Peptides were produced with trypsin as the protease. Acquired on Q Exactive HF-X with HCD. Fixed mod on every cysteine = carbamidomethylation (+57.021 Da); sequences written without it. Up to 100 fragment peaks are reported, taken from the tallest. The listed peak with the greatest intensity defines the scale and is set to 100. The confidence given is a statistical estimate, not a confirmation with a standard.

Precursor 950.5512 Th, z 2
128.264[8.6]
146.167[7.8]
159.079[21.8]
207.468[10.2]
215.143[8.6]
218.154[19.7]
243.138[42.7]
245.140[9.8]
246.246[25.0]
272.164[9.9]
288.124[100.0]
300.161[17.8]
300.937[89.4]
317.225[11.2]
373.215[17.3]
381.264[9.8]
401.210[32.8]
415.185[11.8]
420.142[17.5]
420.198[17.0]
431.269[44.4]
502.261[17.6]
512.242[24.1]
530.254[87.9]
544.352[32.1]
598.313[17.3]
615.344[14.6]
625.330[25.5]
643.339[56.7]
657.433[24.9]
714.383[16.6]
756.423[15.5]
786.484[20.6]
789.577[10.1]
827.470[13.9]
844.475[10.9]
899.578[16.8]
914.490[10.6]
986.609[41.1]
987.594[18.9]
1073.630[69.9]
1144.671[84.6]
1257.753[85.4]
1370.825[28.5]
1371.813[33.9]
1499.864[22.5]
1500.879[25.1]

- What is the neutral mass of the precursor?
  M = (m/z − 1.00728) × 2 = 1899.088 Da.

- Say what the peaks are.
  218.154	y2
317.225	y3
431.269	y4
544.352	y5
657.433	y6
786.484	y7
899.578	y8
986.609	y9
1073.630	y10
1144.671	y11
1257.753	y12
1370.825	y13
1499.864	y14
159.079	b2
288.124	b3
401.210	b4
530.254	b5
643.339	b6
756.423	b7
827.470	b8
914.490	b9
512.242	b5-18
625.330	b6-18
373.215	a4
502.261	a5
615.344	a6
215.143	internal EI-28
243.138	internal EI
272.164	internal LAS
300.161	internal GEI
1500.879	y14 iso1

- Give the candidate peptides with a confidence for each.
  TGEIEILASSIEILNVAK
Match probability: 0.99

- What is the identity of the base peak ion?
  You are looking at b3 at m/z 288.124, which corresponds to the first 3 residues (TGE), charge 1+.

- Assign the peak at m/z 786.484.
  m/z 786.484, ion y7, the last 7 residues (EILNVAK), charge 1+.